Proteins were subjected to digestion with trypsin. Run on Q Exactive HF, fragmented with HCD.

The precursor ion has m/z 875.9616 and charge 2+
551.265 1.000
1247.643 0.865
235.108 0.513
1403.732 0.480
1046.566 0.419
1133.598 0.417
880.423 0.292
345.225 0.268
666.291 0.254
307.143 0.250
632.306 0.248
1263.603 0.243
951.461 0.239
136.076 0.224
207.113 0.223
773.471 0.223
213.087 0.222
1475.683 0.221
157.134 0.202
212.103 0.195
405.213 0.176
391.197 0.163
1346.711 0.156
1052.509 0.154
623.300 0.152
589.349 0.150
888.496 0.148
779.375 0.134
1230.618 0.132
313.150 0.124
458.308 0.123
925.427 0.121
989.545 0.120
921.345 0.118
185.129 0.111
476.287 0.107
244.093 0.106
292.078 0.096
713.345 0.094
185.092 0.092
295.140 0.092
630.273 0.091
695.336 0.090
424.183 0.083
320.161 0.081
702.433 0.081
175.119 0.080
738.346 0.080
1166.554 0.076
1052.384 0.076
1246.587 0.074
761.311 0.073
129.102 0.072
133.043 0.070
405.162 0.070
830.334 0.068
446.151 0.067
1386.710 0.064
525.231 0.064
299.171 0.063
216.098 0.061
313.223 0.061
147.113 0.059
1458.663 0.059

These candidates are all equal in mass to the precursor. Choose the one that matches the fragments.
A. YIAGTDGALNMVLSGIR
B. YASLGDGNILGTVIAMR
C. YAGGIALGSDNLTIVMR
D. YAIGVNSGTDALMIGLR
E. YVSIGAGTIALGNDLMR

D (YAIGVNSGTDALMIGLR). Matches (b and y ions) = 5 for A, 3 for B, 3 for C, 15 for D and 1 for E.

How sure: 99%
Fragment matches:
imm Y: 136.08
y1: 175.12
a2: 207.11
b2: 235.11
y3: 345.23
b4: 405.21
y4: 458.31
y5: 589.35
y6: 702.43
y7: 773.47
y8: 888.50
y9: 989.55
y10: 1046.57
y11: 1133.60
y12-NH3: 1230.62
y12: 1247.64
y13: 1346.71
y14-NH3: 1386.71
y14: 1403.73
Probable second peptide in the scan: AINESDMC(+57.02)MVPDPNTATIDPFC(+57.02)K, 3+, precursor 876.05. Ions: y1 147.11, b2 185.13, b3 299.17, y2 307.14, y4 551.27, b6 630.27, y5 666.29, b7 761.31, y6 779.38, y7 880.42, b8 921.35, y8 951.46, b9 1052.38, y9 1052.51, y10 1166.55, y11 1263.60, y13 1475.68